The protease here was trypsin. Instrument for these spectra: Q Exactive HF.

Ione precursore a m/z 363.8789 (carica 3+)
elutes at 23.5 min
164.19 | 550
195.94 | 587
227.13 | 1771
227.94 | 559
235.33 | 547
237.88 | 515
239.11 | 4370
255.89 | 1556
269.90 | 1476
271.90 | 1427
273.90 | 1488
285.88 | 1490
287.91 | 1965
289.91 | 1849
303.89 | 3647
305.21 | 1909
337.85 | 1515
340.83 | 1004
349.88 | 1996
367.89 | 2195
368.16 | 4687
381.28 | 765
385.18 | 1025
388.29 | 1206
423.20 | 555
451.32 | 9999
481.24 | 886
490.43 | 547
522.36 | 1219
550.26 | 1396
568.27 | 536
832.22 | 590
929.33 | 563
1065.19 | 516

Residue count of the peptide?
7 residues in total.

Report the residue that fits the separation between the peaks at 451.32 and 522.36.
The gap equals 71.04 and corresponds to alanine (A), which has a residue mass of 71.04.

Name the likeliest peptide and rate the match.
THEISAK[+304.2071] (0.99)

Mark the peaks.
b2+ at 239.11, whole tag at 305.21, b3+ at 368.16, y1+ at 451.32, b4+ at 481.24, y2+ at 522.36, b5-H2O+ at 550.26, b5+ at 568.27

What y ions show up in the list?
y1 and y2.